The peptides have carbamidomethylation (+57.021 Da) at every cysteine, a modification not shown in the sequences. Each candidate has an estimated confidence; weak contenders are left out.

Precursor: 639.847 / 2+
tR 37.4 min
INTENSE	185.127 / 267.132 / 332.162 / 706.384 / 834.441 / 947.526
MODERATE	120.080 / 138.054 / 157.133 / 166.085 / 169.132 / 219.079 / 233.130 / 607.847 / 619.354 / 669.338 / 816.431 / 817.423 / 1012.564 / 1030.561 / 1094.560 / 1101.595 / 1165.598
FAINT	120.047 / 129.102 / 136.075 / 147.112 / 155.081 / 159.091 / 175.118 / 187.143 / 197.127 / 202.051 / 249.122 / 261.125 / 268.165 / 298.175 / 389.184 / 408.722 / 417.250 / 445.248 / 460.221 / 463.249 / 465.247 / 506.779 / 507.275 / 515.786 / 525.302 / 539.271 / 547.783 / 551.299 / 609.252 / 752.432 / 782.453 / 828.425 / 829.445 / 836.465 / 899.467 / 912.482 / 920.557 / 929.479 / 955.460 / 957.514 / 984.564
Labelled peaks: y7 (834.44), y8 (947.53), y6 (706.38), b3 (332.16), b2 (185.13), y2 (267.13), a2 (157.13), M(+15.99)I-CO internal (233.13), y9 (1094.56), prec-CH4SO++ (607.85), AM(+15.99) internal (219.08), y1 (166.09), b7 (816.43), y9-CH4SO (1030.56), y10 (1165.60), F immonium (120.08), y5 (619.35), y7-NH3 (817.42), y10-CH4SO (1101.60), PV-CO internal (169.13), y9-CH4SO++ (515.79), y4 (463.25), b4 (445.25), PV internal (197.13), M(+15.99)I internal (261.13), b3-CH4SO (268.17), b7++ (408.72), b9++ (506.78), b7-CH4SO (752.43), M(+15.99)IQ internal (389.18), y9++ (547.78), y9-NH3++ (539.27), a4 (417.25), AM(+15.99)IQ internal (460.22), PVT internal (298.18), y2-H2O (249.12)
Call: IAM(+15.99)IQSRPVTF (confident)
Calculated mass: 1277.6802 Da
Protein's organism: Caenorhabditis elegans
Observed mass: 1277.679 Da
Stretches of unproven order: P8-V9

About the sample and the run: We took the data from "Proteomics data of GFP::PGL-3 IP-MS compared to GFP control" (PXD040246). Taxonomy: Caenorhabditis elegans. Conditions of this sample: material: embryos; treatment: heat stress (26 °C); extract: GFP-Trap immunoprecipitation. Enzymatic digestion was performed using trypsin. Which instrument and fragmentation? Orbitrap Exploris 480 and HCD.